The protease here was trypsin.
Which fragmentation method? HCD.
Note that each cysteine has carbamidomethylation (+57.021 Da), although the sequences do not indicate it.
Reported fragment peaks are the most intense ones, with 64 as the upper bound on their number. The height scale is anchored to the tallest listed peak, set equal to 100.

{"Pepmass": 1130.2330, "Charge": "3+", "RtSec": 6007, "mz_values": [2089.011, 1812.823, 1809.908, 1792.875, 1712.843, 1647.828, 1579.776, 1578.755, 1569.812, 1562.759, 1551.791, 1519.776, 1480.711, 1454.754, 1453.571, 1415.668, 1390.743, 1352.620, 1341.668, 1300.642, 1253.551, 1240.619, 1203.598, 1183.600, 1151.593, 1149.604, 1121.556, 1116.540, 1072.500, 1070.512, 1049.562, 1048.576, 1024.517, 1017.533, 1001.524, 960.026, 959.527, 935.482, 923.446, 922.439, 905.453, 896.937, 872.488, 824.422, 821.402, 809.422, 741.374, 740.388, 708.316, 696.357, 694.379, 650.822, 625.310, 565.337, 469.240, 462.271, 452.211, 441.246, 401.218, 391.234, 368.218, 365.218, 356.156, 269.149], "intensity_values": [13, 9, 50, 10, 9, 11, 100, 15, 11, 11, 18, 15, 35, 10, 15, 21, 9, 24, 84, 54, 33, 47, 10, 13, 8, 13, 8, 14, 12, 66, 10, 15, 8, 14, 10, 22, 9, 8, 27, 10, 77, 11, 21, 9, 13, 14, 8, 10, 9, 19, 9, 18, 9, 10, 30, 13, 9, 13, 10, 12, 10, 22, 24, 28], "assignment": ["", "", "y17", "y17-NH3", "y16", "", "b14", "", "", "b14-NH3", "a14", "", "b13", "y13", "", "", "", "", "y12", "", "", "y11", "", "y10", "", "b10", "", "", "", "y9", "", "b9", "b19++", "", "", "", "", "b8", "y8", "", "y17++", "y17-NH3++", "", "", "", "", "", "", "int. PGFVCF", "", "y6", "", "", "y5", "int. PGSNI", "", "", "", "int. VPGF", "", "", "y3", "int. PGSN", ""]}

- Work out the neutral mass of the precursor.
  It comes to 3387.677 Da, via (m/z − 1.00728) × 3.

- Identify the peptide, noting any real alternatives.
  1. KVPGFVCFLTSEDVPGSNITGIFNDETVFAK - 0.99